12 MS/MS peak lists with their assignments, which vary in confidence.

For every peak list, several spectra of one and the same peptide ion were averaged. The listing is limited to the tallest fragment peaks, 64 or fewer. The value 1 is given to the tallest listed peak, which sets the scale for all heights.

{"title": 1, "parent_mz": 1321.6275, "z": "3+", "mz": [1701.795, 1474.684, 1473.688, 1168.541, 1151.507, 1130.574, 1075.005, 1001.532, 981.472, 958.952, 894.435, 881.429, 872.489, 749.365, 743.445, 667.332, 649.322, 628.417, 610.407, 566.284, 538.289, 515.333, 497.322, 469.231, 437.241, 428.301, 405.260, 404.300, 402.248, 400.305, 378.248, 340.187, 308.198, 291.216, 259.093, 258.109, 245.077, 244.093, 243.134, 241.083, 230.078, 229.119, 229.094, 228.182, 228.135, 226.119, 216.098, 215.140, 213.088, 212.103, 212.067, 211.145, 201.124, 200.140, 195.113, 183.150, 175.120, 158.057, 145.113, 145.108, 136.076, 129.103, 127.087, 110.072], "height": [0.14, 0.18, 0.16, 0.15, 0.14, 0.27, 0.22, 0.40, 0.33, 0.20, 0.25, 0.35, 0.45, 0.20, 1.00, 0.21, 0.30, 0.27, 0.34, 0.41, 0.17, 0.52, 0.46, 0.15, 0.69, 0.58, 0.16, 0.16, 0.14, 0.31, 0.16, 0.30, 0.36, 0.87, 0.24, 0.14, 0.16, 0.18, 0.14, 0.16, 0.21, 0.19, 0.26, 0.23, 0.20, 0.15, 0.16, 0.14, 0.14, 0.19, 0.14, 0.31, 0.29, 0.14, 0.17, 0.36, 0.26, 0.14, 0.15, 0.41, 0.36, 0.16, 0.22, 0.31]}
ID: (+144.10)-LGLSIDEEENNDIDLPPLEETVDATDSK(+144.10)MEEVD (prob. 0.90)
Elemental formula: C161[13C]6H268N38[15N]2O68S | Matched intensity: 49% | Residues whose order the peaks leave open: L1-L3, N10-D12, I13-D14, P16-D26, K28-D33
Peak labels: b6 at 743.445; int(PPLE) at 437.241; b3 at 428.301; b4 at 515.333; b4-18 at 497.322; b7 at 872.489; tag ion at 145.108; int(PPLEE) at 566.284; b8 at 1001.532; int(LPP) at 308.198; b5-18 at 610.407; y7 at 981.472; a3 at 400.305; int(PLE) at 340.187; b5 at 628.417; b9 at 1130.574; y6 at 894.435; y18(2+) at 1075.005; int(PPLEET) at 667.332; b12 isotope at 1474.684; b12 at 1473.688; int(PLEE) at 469.231; b14 at 1701.795

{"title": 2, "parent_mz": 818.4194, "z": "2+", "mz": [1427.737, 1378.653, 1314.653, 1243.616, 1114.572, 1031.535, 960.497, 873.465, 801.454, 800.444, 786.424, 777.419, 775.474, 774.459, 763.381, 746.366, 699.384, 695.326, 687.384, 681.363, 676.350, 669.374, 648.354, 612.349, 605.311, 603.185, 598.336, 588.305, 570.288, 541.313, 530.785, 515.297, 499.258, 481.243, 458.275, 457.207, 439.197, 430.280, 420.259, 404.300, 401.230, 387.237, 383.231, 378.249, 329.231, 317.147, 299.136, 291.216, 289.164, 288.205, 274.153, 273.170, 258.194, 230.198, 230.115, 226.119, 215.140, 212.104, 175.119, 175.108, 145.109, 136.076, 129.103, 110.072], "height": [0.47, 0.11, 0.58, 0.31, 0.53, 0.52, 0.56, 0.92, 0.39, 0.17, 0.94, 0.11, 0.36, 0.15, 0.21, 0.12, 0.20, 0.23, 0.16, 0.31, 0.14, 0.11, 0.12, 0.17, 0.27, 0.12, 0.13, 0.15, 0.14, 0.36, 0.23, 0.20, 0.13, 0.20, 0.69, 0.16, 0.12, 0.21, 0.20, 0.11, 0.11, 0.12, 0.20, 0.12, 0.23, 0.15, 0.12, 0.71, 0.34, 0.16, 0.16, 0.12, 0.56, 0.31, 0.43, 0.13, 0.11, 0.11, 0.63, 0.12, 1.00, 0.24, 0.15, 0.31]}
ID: (+144.10)-LAEM(+15.99)ASPQC(+57.02)TVLR (prob. 0.99)
Elemental formula: C65[13C]3H118N19[15N]O22S2 | Matched intensity: 54% | Protein match: P-type sodium-transporting ATPase4 (ATP4, A0A143ZZK9) | Organism: Plasmodium falciparum | Residues whose order the peaks leave open: P7-Q8, C9-V11
Peak labels: tag ion at 145.109; parent-64(2+) at 786.424; y7 at 873.465; b3 at 458.275; y1 at 175.119; y12-64 at 1314.653; y8 at 960.497; b1 at 258.194; y10-64 at 1114.572; y9 at 1031.535; b4-64 at 541.313; a1 at 230.198; y11-64 at 1243.616; b4 at 605.311; b2 at 329.231; b6 at 763.381; a3 at 430.280; b6-64 at 699.384; b5-64 at 612.349; y2 at 288.205; b5 at 676.350; y5 at 648.354; y12 at 1378.653

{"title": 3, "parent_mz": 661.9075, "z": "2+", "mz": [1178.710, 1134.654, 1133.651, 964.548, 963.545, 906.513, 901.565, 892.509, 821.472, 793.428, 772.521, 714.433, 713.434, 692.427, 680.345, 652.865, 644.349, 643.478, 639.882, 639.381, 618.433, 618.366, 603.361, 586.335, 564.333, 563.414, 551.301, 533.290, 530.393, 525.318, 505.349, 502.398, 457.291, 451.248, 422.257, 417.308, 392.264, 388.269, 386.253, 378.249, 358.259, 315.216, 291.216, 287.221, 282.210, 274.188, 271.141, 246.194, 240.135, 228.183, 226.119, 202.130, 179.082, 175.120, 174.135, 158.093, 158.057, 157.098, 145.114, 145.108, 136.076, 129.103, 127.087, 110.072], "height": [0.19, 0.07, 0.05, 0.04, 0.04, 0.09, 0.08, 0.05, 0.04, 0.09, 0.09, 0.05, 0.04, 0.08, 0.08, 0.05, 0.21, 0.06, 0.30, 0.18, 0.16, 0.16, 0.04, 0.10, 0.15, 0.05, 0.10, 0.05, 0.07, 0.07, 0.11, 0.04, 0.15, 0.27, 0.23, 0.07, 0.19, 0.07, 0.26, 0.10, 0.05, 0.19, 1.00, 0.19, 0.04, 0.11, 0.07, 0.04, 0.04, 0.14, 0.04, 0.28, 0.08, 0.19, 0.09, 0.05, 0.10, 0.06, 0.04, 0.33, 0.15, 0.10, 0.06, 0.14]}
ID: (+144.10)-K(+144.10)LLEEMK(+144.10) (prob. 0.99)
Elemental formula: C51[13C]9H107N12[15N]3O15S | Matched intensity: 33% | Residues whose order the peaks leave open: none
Peak labels: y1 at 291.216; tag ion at 145.108; y2 at 422.257; y1-17 at 274.188; y3 at 551.301; b4-17(2+) at 378.249; b4 at 772.521; y5 at 793.428; y6 at 906.513; y4 at 680.345; b5 at 901.565; b2 at 530.393; b1 at 417.308; b3 at 643.478; y3-18 at 533.290; a2 at 502.398

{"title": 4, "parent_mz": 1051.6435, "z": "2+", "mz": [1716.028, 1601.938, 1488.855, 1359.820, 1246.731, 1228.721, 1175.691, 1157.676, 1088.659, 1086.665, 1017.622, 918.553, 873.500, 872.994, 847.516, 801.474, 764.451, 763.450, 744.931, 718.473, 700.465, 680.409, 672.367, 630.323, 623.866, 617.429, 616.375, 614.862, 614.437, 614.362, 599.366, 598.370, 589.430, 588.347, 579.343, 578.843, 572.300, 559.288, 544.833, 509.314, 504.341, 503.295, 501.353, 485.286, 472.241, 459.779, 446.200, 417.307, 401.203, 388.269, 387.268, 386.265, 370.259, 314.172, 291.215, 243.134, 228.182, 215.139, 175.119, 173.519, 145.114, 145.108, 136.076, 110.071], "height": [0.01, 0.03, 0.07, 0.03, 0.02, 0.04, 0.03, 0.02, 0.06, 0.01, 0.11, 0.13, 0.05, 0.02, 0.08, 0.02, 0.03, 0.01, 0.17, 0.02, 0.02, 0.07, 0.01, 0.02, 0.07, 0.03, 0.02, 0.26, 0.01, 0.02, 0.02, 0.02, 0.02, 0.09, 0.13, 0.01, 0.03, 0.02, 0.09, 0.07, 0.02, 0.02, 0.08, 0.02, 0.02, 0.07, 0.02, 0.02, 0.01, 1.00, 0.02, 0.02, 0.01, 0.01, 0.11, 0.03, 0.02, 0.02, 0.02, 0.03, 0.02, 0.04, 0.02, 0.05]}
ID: (+144.10)-K(+144.10)SITEAVASALEIIPK(+144.10) (prob. 0.99)
Elemental formula: C87[13C]9H168N21[15N]3O27 | Matched intensity: 80% | Residues whose order the peaks leave open: none
Peak labels: y2 at 388.269; b10-18(2+) at 614.862; b12(2+) at 744.931; b6 at 918.553; b9-18(2+) at 579.343; b7 at 1017.622; y1 at 291.215; b9(2+) at 588.347; b8(2+) at 544.833; y3 at 501.353; b5 at 847.516; b10(2+) at 623.866; b11(2+) at 680.409; b12 at 1488.855; b8 at 1088.659; b10-18 at 1228.721; tag ion at 145.108; b13 at 1601.938; b3 at 617.429; b9 at 1175.691; b11 at 1359.820; int(LE) at 243.134; b4-18 at 700.465; b10 at 1246.731; b13(2+) at 801.474; b9-18 at 1157.676; b2 at 504.341; a3 at 589.430; b4 at 718.473; int(IT) at 215.139; b1 at 417.307; y2-18 at 370.259; int(TEAV) at 401.203; y4 at 614.437; int(ALE) at 314.172

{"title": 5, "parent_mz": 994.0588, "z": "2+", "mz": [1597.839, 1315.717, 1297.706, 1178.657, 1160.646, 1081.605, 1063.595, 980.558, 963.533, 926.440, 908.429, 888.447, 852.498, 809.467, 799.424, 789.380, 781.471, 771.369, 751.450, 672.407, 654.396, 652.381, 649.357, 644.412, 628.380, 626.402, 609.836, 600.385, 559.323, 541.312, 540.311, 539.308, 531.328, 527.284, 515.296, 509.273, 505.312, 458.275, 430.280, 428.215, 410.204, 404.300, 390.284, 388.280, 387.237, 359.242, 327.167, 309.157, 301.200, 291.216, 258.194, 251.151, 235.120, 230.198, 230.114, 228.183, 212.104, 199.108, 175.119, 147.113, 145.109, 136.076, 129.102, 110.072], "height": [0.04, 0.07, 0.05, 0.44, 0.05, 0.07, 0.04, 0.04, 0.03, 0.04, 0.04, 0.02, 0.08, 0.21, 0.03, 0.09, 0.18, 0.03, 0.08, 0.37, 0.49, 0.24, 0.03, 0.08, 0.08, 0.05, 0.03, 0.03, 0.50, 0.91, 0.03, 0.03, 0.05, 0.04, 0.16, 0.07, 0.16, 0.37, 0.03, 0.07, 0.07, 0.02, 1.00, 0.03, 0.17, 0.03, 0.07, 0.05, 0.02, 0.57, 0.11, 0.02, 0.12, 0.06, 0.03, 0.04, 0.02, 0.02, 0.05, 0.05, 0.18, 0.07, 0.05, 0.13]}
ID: (+144.10)-LEATLHPTQTVFDVK(+144.10) (prob. 0.99)
Elemental formula: C85[13C]6H147N21[15N]2O26 | Matched intensity: 77% | Residues whose order the peaks leave open: none
Peak labels: y2 at 390.284; y1 at 291.216; b4 at 559.323; b5-18 at 654.396; y9 at 1178.657; b3 at 458.275; b5 at 672.407; y4 at 652.381; b6 at 809.467; tag ion at 145.109; a6 at 781.471; b2 at 387.237; y3 at 505.312; immonium H at 110.072; int(HP) at 235.120; b1 at 258.194; a5 at 644.412; y6 at 852.498; y5 at 751.450; int(PTQ) at 327.167; int(PTQT) at 428.215; y8 at 1081.605; y10 at 1315.717; a1 at 230.198; int(PTQ-18) at 309.157; y9-18 at 1160.646; y10-18 at 1297.706; a4 at 531.328; int(PTQTV) at 527.284; b13 at 1597.839; y7 at 980.558; y8-18 at 1063.595; a3 at 430.280; y7-17 at 963.533; y10-18(2+) at 649.357; int(TQ) at 230.114; b10-18(2+) at 609.836; a2 at 359.242; b13(2+) at 799.424; int(LH) at 251.151; int(TQ-18) at 212.104; int(PT) at 199.108

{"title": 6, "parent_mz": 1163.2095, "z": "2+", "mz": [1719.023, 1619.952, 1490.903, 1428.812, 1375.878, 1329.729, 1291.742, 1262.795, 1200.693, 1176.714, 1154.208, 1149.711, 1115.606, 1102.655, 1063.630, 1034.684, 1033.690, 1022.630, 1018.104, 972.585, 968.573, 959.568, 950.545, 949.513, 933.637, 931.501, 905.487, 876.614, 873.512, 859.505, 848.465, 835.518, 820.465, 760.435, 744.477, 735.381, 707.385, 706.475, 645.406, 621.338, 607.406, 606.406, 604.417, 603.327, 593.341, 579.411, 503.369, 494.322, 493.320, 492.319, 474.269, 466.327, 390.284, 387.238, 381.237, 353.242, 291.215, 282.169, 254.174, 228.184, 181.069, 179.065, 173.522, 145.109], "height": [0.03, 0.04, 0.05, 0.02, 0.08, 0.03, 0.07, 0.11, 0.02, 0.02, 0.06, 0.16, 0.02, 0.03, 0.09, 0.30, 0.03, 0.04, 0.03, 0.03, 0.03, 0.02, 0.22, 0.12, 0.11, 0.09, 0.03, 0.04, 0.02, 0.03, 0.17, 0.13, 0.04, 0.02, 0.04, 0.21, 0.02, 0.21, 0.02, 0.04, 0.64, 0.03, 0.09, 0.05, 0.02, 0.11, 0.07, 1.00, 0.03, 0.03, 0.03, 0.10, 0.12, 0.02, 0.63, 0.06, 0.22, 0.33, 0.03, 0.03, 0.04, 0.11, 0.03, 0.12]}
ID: (+144.10)-HVLIVEDIIDTGK(+144.10)TLVK(+144.10) (prob. 0.99)
Elemental formula: C98[13C]9H185N24[15N]3O29 | Matched intensity: 79% | Residues whose order the peaks leave open: none
Peak labels: b3 at 494.322; b4 at 607.406; b2 at 381.237; b1 at 282.169; y7 at 1034.684; y1 at 291.215; b7 at 950.545; b5 at 706.475; y8 at 1149.711; b6 at 835.518; tag ion at 145.109; y2 at 390.284; y9 at 1262.795; y6 at 933.637; a4 at 579.411; a3 at 466.327; y4 at 604.417; b8 at 1063.630; y10 at 1375.878; y3 at 503.369; b10 at 1291.742; parent-18(2+) at 1154.208; a2 at 353.242; y11 at 1490.903; y12 at 1619.952; y5 at 876.614; y16(2+) at 1022.630; b15(2+) at 968.573; a1 at 254.174; b16(2+) at 1018.104; y13 at 1719.023; b9 at 1176.714; b15-18(2+) at 959.568

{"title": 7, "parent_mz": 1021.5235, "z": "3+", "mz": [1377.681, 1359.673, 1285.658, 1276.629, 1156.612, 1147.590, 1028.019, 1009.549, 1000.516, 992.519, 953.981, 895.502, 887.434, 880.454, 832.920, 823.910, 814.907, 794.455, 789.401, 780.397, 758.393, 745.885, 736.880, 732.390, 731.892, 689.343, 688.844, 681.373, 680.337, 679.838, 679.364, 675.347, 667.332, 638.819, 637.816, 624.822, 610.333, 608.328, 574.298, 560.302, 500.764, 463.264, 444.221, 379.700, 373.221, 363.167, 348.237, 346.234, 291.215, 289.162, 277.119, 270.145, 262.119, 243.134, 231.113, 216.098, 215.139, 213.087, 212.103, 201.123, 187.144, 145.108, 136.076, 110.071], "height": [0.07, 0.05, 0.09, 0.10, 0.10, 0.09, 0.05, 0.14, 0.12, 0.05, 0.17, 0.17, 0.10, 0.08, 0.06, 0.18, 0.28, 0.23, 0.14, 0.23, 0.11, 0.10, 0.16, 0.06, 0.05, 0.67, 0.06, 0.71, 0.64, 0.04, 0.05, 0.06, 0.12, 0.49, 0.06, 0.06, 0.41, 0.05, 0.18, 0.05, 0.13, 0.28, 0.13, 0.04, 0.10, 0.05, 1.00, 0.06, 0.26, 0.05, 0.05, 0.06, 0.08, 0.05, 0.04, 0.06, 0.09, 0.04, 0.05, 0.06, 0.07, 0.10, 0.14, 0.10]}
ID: (+144.10)-IDNRDEIFETISSLEFNTIAFDGK(+144.10) (prob. 0.99)
Elemental formula: C131[13C]6H212N32[15N]2O45 | Matched intensity: 84% | Protein match: Aminopeptidase P (APP, A0A144A2H0) | Organism: Plasmodium falciparum | Residues whose order the peaks leave open: I1-D2, N3-D5
Peak labels: y2 at 348.237; y5 at 681.373; b10(2+) at 689.343; b10-18(2+) at 680.337; b9(2+) at 638.819; y4 at 610.333; y3 at 463.264; y1 at 291.215; b12-18(2+) at 780.397; y6 at 794.455; b8(2+) at 574.298; b13-18(2+) at 823.910; y7 at 895.502; b15(2+) at 953.981; b11-18(2+) at 736.880; b12(2+) at 789.401; y8 at 1009.549; b6(2+) at 444.221; b7(2+) at 500.764; b7 at 1000.516; b5 at 758.393; b9 at 1276.629; y9 at 1156.612; b2 at 373.221; b11(2+) at 745.885; b6 at 887.434; tag ion at 145.108; y10 at 1285.658; b8 at 1147.590; int(TI) at 215.139; b14-18(2+) at 880.454; int(FN) at 262.119; b10 at 1377.681; int(TI-28) at 187.144; int(IS) at 201.123; b13(2+) at 832.920; int(NT) at 216.098; int(EI) at 243.134; b10-18 at 1359.673; int(FE) at 277.119; int(FNT) at 363.167; y8-17 at 992.519; b5(2+) at 379.700

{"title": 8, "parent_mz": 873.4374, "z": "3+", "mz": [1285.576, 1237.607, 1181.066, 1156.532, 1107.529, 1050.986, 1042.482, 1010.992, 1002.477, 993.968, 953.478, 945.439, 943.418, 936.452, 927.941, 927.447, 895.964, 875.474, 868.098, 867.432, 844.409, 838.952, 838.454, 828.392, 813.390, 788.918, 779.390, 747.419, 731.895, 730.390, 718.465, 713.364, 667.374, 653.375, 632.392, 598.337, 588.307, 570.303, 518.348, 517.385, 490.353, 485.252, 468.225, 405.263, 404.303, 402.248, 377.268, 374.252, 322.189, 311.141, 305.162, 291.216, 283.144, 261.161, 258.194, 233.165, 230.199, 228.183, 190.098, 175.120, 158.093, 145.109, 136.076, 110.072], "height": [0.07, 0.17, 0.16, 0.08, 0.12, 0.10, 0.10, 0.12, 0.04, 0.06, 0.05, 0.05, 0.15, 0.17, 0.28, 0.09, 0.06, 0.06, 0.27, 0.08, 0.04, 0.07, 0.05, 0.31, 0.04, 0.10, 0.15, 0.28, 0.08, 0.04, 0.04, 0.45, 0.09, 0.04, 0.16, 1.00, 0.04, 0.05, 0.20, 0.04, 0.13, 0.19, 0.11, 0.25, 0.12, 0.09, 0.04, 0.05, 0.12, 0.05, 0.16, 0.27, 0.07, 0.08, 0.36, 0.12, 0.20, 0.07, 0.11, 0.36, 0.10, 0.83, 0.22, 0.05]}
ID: (+144.10)-LFLNDQGEK(+144.10)ENVDDDIYFR (prob. 0.99)
Elemental formula: C111[13C]6H176N28[15N]2O38 | Matched intensity: 86% | Residues whose order the peaks leave open: G7-E8
Peak labels: y4 at 598.337; tag ion at 145.109; y5 at 713.364; y1 at 175.120; b1 at 258.194; y6 at 828.392; b5 at 747.419; y14-17(2+) at 927.941; b2 at 405.263; immonium Y at 136.076; b3 at 518.348; a1 at 230.199; y3 at 485.252; y14(2+) at 936.452; b4 at 632.392; y18(2+) at 1181.066; y2-17 at 305.162; y11(2+) at 779.390; y7 at 943.418; a3 at 490.353; b15(2+) at 1010.992; y17(2+) at 1107.529; int(FL-28) at 233.165; y2 at 322.189; y3-17 at 468.225; y8 at 1042.482; b11(2+) at 788.918; y1-17 at 158.093; y16(2+) at 1050.986; y14-18(2+) at 927.447; int(EK(+144.10)) at 402.248; b9(2+) at 667.374; y9 at 1156.532; int(FL) at 261.161; b10(2+) at 731.895; parent-18(3+) at 867.432; int(YF-28) at 283.144; b12(2+) isotope at 838.952; y10 at 1285.576; b6 at 875.474; b13(2+) at 895.964; y15(2+) at 993.968; int(EK(+144.10)-28) at 374.252; b12(2+) at 838.454; b14(2+) at 953.478; int(YF) at 311.141; b5-17 at 730.390; b15-17(2+) at 1002.477; a2 at 377.268; int(GEK(+144.10)E) at 588.307

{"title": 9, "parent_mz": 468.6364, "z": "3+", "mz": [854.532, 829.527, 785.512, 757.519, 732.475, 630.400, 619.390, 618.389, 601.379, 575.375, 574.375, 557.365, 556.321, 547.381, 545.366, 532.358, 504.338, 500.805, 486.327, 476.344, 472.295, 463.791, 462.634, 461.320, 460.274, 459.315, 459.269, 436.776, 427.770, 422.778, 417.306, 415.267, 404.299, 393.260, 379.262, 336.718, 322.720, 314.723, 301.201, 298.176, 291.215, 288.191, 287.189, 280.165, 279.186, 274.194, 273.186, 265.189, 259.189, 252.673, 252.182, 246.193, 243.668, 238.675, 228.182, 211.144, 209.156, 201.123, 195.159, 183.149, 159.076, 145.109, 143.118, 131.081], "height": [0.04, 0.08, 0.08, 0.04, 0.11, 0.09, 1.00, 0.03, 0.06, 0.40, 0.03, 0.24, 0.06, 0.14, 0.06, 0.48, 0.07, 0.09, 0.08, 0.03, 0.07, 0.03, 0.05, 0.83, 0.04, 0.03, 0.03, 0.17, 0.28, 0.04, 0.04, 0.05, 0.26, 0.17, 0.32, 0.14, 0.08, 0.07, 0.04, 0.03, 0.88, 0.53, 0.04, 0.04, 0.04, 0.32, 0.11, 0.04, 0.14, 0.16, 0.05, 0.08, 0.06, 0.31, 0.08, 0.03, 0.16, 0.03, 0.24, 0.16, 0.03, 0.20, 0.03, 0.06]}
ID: (+144.10)-K(+144.10)SAPISAGIK(+144.10) (prob. 0.99)
Elemental formula: C55[13C]9H114N15[15N]3O16 | Matched intensity: 73% | Residues whose order the peaks leave open: none
Peak labels: y5 at 619.390; y1 at 291.215; y3 at 461.320; b3(2+) at 288.191; y4 at 532.358; b3 at 575.375; b6-18(2+) at 427.770; y2 at 404.299; tag ion at 145.109; b5(2+) at 393.260; b6(2+) at 436.776; b2(2+) at 252.673; b1(2+) at 209.156; int(PI-28) at 183.149; a3 at 547.381; b4(2+) at 336.718; y6 at 732.475; b8(2+) at 500.805; y7 at 829.527; b5 at 785.512; b2-18 at 486.327; b7(2+) at 472.295; b2 at 504.338; y5-18 at 601.379; b2-18(2+) at 243.668; int(SA-28) at 131.081; y7(2+) at 415.267; parent-18(3+) at 462.634; b1 at 417.306; int(PIS-18) at 280.165; a5 at 757.519; b3-18(2+) at 279.186; b6-18 at 854.532; int(SA) at 159.076; int(PIS) at 298.176; a2 at 476.344; int(PI) at 211.144; int(IS) at 201.123

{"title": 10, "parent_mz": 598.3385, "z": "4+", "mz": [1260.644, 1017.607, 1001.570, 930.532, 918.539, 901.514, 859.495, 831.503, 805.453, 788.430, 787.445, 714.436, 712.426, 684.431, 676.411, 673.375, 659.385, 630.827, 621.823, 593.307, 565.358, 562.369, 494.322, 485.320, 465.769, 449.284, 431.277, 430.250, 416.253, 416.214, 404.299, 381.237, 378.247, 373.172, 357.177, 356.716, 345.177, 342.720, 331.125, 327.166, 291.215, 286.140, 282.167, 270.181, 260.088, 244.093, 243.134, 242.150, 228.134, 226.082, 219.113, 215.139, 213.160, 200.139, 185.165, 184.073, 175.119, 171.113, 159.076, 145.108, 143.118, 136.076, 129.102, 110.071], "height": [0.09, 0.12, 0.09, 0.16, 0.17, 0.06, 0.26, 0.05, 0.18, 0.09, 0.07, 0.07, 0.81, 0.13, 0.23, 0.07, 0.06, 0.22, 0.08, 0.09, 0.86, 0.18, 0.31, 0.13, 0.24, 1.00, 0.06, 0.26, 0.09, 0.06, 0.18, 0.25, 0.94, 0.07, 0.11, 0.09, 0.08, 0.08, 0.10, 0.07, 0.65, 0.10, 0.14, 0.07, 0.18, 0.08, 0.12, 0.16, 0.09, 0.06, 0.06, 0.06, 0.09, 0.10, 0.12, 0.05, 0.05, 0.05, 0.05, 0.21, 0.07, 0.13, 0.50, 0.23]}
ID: (+144.10)-HVLAFFAASDGIVLENLASK(+144.10) (prob. 0.99)
Elemental formula: C105[13C]6H176N26[15N]2O30 | Matched intensity: 85% | Residues whose order the peaks leave open: S9-G11
Peak labels: y3 at 449.284; y2 at 378.247; b4 at 565.358; b5 at 712.426; y1 at 291.215; b3 at 494.322; b6 at 859.495; b6(2+) at 430.250; b2 at 381.237; b7(2+) at 465.769; y5 at 676.411; immonium H at 110.071; b11(2+) at 630.827; tag ion at 145.108; y4 at 562.369; int(SDG) at 260.088; y6 at 805.453; y7 at 918.539; b7 at 930.532; b1 at 282.167; a5 at 684.431; int(VL-28) at 185.165; y8 at 1017.607; int(LE) at 243.134; int(LEN) at 357.177; int(NL-28) at 200.139; int(ASDG) at 331.125; int(DGI) at 286.140; int(VL) at 213.160; b10-18(2+) at 593.307; b5(2+) at 356.716; y6-17 at 788.430; int(NL) at 228.134; b11 at 1260.644; b8 at 1001.570; int(EN) at 244.093; b11-18(2+) at 621.823; int(GI-28) at 143.118; y6-18 at 787.445; int(GIV) at 270.181; int(SDGI) at 373.172; int(AF) at 219.113; y5-17 at 659.385; int(EN-18) at 226.082; y3-18 at 431.277; int(LE-28) at 215.139; y7-17 at 901.514; a6 at 831.503; int(AS) at 159.076; int(GI) at 171.113

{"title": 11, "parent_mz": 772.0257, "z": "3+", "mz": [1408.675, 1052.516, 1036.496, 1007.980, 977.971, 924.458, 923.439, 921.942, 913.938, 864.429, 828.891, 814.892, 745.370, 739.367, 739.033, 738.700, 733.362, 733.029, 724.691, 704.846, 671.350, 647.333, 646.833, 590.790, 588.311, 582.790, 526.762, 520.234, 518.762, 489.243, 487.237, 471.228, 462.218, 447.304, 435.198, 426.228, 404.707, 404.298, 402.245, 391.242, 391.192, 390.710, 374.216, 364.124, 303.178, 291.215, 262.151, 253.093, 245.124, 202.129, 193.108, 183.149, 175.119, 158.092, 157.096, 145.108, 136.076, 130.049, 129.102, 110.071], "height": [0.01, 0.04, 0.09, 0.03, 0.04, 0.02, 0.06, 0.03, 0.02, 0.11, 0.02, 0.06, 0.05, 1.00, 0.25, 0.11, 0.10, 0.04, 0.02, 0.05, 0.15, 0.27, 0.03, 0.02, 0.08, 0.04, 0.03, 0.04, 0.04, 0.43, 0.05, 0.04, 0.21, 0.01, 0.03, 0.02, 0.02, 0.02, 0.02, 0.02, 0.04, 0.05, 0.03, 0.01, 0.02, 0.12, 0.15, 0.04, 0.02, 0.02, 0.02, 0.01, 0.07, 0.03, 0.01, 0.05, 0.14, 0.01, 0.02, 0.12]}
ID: (+144.10)-GTADVT(+79.97)HDLQEMK(+144.10)EESR (prob. 0.99)
Elemental formula: C86[13C]6H153N26[15N]2O37PS | Matched intensity: 71% | Residues whose order the peaks leave open: T6-H7, E11-K13
Peak labels: parent-98(3+) at 739.367; b4 at 489.243; y9(2+) at 647.333; b8-98(2+) at 462.218; b6-98 at 671.350; y2 at 262.151; immonium H at 110.071; y13-98(2+) at 864.429; b5 at 588.311; y1 at 175.119; y12-98(2+) at 814.892; tag ion at 145.108; y10(2+) at 704.846; y4 at 520.234; b9-98(2+) at 518.762; y3 at 391.192; b4-18 at 471.228; y7 at 1052.516; b10-98(2+) at 582.790; int(HD) at 253.093; b15-98(2+) at 977.971; b3 at 374.216; y16-98(2+) at 1007.980; y14-98(2+) at 921.942; y7(2+) at 526.762; y1-17 at 158.092; b2 at 303.178; int(K(+144.10)E) at 402.245; b7-98(2+) at 404.707; y2-17 at 245.124; y8(2+) at 590.790; b1 at 202.129; y10 at 1408.675

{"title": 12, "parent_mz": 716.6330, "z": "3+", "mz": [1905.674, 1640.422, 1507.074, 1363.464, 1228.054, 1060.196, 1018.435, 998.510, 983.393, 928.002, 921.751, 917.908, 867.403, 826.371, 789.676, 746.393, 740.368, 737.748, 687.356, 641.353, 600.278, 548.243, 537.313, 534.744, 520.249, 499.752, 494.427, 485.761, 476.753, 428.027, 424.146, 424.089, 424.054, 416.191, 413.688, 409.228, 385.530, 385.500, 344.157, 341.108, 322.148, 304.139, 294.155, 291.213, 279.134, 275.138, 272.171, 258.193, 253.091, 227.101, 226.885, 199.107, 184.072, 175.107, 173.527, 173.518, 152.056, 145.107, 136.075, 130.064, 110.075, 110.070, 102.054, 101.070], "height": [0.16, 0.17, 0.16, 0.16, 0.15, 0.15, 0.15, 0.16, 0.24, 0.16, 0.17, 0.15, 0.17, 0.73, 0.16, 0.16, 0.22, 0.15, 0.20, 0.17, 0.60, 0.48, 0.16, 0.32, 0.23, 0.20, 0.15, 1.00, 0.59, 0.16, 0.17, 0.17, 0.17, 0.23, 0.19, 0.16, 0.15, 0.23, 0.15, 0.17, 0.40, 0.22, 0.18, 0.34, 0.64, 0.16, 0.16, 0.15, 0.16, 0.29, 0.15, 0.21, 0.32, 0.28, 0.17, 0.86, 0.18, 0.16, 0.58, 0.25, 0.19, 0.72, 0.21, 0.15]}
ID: (+144.10)-LSSS(+79.97)WES(+79.97)LQPEPSHPY (prob. 0.40); (+144.10)-LSS(+79.97)SWES(+79.97)LQPEPSHPY (prob. 0.30); (+144.10)-LS(+79.97)SSWES(+79.97)LQPEPSHPY (prob. 0.15); something else (prob. 0.15)
Peak labels (top candidate): y7 at 826.371; immonium H at 110.070; y2 at 279.134; y5 at 600.278; immonium Y at 136.075; int(PEPSH) at 548.243; int(PSH) at 322.148; b7-98 at 983.393; y3 at 416.191; int(PSH-18) at 304.139; immonium E at 102.054; b5-98 at 687.356; y7(2+) at 413.688; tag ion at 145.107; b1 at 258.193; immonium Q at 101.070

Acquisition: This one is from Plasmodium falciparum. Fragmentation was carried out by HCD.